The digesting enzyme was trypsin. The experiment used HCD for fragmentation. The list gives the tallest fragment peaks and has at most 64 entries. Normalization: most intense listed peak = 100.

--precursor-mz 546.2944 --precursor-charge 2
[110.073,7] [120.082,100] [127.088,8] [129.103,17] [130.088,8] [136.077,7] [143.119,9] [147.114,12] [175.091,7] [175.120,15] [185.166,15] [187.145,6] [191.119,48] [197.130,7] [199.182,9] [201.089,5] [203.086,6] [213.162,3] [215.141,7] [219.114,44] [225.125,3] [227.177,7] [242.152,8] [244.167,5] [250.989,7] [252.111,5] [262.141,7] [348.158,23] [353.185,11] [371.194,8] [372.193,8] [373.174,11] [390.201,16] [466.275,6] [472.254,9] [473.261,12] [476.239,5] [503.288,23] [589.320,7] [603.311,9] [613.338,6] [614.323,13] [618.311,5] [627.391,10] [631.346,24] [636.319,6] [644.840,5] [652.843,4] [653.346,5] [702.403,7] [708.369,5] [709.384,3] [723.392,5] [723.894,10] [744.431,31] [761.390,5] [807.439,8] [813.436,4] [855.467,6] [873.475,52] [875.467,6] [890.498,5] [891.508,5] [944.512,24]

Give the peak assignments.
147.114: y1 +K
262.141: y2 +D
390.201: y3 +Q
503.288: y4 +I
631.346: y5 +Q
744.431: y6 +I
873.475: y7 +E
944.512: y8 +A
219.114: b2 +FA
348.158: b3 +E
129.103: y1-H2O
130.088: y1-NH3
372.193: y3-H2O
373.174: y3-NH3
613.338: y5-H2O
614.323: y5-NH3
855.467: y7-H2O
191.119: a2
201.089: int AE
242.152: int IQ
353.185: int EIQ-H2O
371.194: int EIQ
120.082: F immonium

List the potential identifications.
FAEIQIQDK (prob. 0.99)

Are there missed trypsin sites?
Zero missed sites.